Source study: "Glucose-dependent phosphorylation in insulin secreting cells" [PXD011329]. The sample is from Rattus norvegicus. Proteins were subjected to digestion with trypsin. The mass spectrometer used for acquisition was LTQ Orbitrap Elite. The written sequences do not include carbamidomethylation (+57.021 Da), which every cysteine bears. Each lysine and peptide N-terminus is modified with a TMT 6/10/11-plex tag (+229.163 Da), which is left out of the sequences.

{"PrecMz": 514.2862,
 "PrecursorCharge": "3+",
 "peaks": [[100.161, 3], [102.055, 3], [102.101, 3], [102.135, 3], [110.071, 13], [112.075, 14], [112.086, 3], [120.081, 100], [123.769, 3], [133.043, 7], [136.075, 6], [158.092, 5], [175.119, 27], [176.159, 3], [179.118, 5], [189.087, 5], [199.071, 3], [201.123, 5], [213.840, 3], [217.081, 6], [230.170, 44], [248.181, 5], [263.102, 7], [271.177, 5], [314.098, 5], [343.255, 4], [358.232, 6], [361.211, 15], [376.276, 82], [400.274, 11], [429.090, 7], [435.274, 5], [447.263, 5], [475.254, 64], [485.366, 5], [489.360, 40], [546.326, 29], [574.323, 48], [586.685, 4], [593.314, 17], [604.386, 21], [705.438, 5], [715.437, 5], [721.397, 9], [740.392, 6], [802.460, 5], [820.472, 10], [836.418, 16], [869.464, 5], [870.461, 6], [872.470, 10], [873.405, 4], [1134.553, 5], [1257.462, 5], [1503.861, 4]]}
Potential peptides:
- MNVFDTDLK: 99%
Modified residues: only the fixed ones | Chemical formula: C63[13C]8H115N13[15N]2O20S | Theoretical neutral mass: 1539.8373 Da | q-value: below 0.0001 | Species: Rattus norvegicus | Precursor neutral mass: 1539.837 Da
Fragment annotation:
120.081,imm. F
376.276,y1
475.254,b2
574.323,b3
230.170,tag ion
489.360,y2
546.326,a3
604.386,y3
836.418,b5
361.211,b1
721.397,b4
263.102,internal FD
217.081,internal DT
705.438,y4
189.087,internal DT-CO
447.263,a2
199.071,internal DT-H2O